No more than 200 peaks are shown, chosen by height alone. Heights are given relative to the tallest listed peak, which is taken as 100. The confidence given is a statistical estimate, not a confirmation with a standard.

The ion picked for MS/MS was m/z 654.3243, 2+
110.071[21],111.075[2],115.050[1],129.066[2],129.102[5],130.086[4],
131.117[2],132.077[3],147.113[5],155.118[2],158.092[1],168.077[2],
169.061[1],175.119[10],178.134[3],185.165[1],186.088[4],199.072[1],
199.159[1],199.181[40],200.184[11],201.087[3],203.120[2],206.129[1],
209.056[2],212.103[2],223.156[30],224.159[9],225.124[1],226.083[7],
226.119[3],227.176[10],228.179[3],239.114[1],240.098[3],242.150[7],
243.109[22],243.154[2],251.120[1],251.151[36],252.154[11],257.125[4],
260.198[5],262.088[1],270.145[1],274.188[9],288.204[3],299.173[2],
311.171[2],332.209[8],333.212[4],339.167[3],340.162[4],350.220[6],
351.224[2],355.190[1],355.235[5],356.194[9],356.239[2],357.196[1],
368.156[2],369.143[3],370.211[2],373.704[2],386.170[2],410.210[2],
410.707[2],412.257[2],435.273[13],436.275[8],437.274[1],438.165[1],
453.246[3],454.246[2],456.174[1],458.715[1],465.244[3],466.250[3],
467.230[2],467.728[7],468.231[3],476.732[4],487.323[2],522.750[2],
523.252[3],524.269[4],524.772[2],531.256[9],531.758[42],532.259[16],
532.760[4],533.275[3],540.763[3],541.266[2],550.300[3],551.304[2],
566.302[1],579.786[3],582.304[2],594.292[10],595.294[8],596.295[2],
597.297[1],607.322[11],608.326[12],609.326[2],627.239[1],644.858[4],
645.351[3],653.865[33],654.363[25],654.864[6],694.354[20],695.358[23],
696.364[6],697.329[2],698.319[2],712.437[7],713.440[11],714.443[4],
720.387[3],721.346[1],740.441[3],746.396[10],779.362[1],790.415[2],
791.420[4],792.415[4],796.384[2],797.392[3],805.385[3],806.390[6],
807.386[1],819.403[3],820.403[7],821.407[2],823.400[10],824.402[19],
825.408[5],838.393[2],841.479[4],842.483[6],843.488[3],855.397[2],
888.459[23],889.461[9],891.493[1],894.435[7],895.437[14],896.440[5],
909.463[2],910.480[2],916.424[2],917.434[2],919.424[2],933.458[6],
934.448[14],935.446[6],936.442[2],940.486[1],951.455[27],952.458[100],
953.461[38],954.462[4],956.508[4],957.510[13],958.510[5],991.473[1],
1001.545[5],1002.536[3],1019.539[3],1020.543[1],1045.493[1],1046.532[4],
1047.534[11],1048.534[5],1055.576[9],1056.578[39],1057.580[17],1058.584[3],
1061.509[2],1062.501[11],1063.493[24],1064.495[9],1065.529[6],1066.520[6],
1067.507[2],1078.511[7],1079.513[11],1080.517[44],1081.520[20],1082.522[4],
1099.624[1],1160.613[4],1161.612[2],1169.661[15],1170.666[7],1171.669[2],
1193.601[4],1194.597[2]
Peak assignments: y1 at 175.12, y2 at 274.19, y5 at 607.32, y7 at 855.40, y8 at 952.46, y8²⁺ at 476.73, y9²⁺ at 533.28, y10 at 1193.60, b2 at 243.11, b3 at 356.19, b4 at 453.25, y1-NH3 at 158.09, y8-CH4SO at 888.46, y8-H2O at 934.45, y8-H2O²⁺ at 467.73, y9-CH4SO at 1001.55, y9-H2O at 1047.53, y9-H2O²⁺ at 524.27, b2-NH3 at 226.08, b3-NH3 at 339.17, b3 iso1 at 357.20, y8-H2O²⁺ iso1 at 468.23, y9-H2O²⁺ iso1 at 524.77, y8-CH4SO iso1 at 889.46, y8-H2O iso1 at 935.45, y8-H2O iso2 at 936.44, y8 iso1 at 953.46, y8 iso2 at 954.46, y9-H2O iso1 at 1048.53, y10 iso1 at 1194.60
Best candidate: NQLPTM(ox)FADVR
P(correct): 99%
Runners-up: none found
PTMs: oxidation on M6; Calculated monoisotopic mass: 1306.6340 Da; Precursor error: +0.1 ppm; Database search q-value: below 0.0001; From protein: Trigger factor (tig, P9WG55); Location: 399-409; Taxon: Mycobacterium tuberculosis
Probable co-eluting peptide: HLVDEPQNLIK (2+), giving y1 at 147.11, b2 at 251.15, y2 at 260.20, b3 at 350.22, b4 at 465.24, y4 at 487.32, b5 at 594.29, y6 at 712.44, b7 at 819.40, y7 at 841.48, y8 at 956.51, b9 at 1046.53, y9 at 1055.58

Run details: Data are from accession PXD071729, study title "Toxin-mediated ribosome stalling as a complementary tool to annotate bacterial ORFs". Taxon: Mycobacterium tuberculosis H37Rv. Digestion enzyme: trypsin. The spectra were recorded on Orbitrap Eclipse.